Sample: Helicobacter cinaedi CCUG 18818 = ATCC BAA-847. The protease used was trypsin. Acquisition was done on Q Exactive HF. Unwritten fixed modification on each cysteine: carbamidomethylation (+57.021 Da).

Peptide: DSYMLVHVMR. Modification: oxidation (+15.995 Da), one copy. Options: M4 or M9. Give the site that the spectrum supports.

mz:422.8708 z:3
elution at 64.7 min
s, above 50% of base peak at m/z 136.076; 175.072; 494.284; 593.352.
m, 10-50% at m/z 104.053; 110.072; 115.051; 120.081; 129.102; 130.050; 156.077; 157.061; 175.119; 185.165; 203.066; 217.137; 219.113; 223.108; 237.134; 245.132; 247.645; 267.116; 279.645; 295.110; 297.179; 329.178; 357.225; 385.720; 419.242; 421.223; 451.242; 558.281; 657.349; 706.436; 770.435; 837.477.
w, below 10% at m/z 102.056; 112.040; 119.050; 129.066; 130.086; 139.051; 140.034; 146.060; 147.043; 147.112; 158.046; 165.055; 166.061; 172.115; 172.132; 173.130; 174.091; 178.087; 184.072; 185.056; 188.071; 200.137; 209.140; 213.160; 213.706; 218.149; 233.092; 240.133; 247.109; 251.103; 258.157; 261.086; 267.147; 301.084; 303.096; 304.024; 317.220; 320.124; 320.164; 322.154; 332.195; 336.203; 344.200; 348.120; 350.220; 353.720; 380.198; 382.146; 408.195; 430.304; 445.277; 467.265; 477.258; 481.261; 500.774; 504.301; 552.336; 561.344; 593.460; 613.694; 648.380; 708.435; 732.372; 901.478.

y4^2+ at 279.645, y4 at 558.281 and y5 at 657.349 will fit M9 but will not fit M4. site: M9 | peptide: DSYMLVHVM[+15.9949]R.

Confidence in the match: very high, 99%
Fragment assignments: 104.053 is immonium M, 110.072 is immonium H, 136.076 is immonium Y, 175.072 is a2, 175.119 is y1, 185.056 is b2-18, 203.066 is b2, 247.645 is y4-64^2+, 258.157 is y2-64, 279.645 is y4^2+, 297.179 is y5-64^2+, 322.154 is y2, 329.178 is y5^2+, 336.203 is internal VHV, 344.200 is internal MLV, 348.120 is b3-18, 350.220 is internal LVH, 353.720 is y6-64^2+, 357.225 is y3-64, 382.146 is internal SYM, 385.720 is y6^2+, 408.195 is internal YML, 419.242 is y7-64^2+, 421.223 is y3, 451.242 is y7^2+, 481.261 is internal MLVH, 494.284 is y4-64, 558.281 is y4, 593.352 is y5-64, 657.349 is y5, 706.436 is y6-64, 770.435 is y6, 837.477 is y7-64, 901.478 is y7